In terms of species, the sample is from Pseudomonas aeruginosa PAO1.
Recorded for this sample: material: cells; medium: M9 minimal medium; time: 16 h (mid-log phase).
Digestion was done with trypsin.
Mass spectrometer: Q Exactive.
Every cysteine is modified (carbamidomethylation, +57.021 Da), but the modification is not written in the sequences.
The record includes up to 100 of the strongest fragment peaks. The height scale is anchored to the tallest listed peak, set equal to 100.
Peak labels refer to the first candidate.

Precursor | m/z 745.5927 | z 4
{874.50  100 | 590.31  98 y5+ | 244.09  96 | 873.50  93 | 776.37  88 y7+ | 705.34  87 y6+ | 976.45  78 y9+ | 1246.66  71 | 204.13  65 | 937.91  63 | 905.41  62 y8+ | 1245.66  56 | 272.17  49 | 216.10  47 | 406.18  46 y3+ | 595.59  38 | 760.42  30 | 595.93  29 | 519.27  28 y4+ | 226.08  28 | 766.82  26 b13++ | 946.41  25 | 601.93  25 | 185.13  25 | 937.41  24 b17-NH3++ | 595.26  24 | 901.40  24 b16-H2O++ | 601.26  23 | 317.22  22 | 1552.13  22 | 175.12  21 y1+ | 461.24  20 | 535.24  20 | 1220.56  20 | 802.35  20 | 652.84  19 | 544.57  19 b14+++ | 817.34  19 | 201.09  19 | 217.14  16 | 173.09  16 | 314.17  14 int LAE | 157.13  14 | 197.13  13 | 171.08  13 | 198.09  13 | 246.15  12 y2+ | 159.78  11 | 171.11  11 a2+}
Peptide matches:
#1 TPLACQPHDHSQCVSTALAEADALCAR (fairly high)
Elemental formula: C121H195N39O43S3 | Monoisotopic mass: 2978.3433 Da | Mass error: -0.5 ppm | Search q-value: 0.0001 | Measured neutral mass: 2978.342 Da
Probable second peptide in the scan: NEGDTVLSNELLGK (2+), giving 204.13 = y2+, 244.09 = b2+, 317.22 = y3+, 760.42 = y7+, 873.50 = y8+, 1245.66 = y12+